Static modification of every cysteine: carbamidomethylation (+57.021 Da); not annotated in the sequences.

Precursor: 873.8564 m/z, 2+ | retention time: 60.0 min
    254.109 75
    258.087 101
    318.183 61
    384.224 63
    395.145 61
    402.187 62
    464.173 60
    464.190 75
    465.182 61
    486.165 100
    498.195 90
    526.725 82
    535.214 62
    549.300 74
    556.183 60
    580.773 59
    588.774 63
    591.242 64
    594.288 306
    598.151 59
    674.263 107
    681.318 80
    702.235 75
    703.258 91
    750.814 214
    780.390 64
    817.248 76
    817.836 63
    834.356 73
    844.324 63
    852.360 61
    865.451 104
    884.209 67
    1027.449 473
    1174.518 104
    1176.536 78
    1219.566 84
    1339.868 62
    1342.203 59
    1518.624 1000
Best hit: (+42.01)-ADPCSFSCVSSCVTK
Estimated probability: 99%
Chemical formula: C70H111N19O27S3
Theoretical neutral mass: 1745.7059 Da
Backbone bonds with an ion: 7 of 14
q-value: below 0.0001
Protein match: Leukotriene A(4) hydrolase (lta4h, A0A8C9Z3U0)
Residues: 11-25
Observed mass: 1745.698 Da
Peaks accounted for: 258.087 internal-PC; 486.165 b4; 594.288 y5; 681.318 y6; 750.814 y13-H2O(2+); 780.390 y7; 1027.449 y9; 1174.518 y10; 1518.624 y13

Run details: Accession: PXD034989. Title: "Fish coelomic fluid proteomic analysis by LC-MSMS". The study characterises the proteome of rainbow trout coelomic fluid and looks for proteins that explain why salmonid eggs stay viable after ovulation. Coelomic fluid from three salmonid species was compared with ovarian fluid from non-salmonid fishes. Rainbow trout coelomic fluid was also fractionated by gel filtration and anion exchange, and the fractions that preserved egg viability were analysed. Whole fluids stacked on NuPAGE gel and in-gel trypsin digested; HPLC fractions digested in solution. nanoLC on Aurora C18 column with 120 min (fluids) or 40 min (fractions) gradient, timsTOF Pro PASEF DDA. Protease for the digest: trypsin. MS/MS acquired on timsTOF Pro.